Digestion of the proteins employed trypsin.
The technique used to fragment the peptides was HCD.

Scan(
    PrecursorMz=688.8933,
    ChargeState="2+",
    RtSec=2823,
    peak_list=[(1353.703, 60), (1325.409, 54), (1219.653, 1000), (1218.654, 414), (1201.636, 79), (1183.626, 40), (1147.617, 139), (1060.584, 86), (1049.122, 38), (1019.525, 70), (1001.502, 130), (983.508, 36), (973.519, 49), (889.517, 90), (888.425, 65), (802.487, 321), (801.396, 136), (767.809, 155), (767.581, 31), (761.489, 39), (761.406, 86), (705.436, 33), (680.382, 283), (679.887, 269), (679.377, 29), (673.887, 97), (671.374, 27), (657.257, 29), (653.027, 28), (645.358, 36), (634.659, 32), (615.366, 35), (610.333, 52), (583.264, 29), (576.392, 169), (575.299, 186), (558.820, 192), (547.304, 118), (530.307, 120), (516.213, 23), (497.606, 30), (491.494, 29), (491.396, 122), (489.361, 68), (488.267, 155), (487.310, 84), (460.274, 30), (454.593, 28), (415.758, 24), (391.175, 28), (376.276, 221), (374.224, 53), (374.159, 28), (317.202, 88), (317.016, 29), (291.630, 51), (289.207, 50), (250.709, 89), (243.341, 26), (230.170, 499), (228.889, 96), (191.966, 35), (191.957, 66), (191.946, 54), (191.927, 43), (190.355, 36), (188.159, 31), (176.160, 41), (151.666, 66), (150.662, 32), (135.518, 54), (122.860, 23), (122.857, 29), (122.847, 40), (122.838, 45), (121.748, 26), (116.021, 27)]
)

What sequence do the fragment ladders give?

Precursor record: m/z 688.8933 | charge 2+ | neutral mass 1375.772 Da.

We read the y series from the C-terminus, starting from water plus a proton (19.018):
y1 376.276: +357.258 = K(+229.16)
y2 489.361: +113.085 = L/I
y3 576.392: +87.031 = S
y4 705.436: +129.044 = E
y5 802.487: +97.051 = P
y6 889.517: +87.030 = S
y8 1060.584: +171.067 = perhaps G + N (order unknown)
From the last y ion to the whole peptide (MH+): 316.20 = S with the terminal +229.16

For the b series, read from the N-terminus and start from a proton (1.007):
b1 317.202: +316.195 = S with the terminal +229.16
b2 374.224: +57.022 = G
b3 488.267: +114.043 = N
b4 575.299: +87.032 = S
b6 801.396: +226.097 = perhaps E + P (order unknown)
b7 888.425: +87.029 = S
b8 1001.502: +113.077 = L/I
Last b -> MH+ - H2O (whole peptide): 357.27 = K(+229.16)

The peptide [+229.1629]-SGNSPESLK[+229.1629] is the match, with a theoretical mass of 1375.771 Da. The masses do not tell L from I, so that choice is not read from the ladders.

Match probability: 0.99
Fragment assignments: tag ion 230.170, y5 802.487, precursor-NH3 2+ 680.382, precursor-H2O 2+ 679.887, y1 376.276, b4 575.299, y3 576.392, b3 488.267, b6 801.396, b8 1001.502, a4 547.304, y6 889.517, b1 317.202, y8 1060.584, y2 489.361, b7 888.425, b2 374.224, a1 289.207, a8 973.519, b8-H2O 983.508, y4 705.436, a3 460.274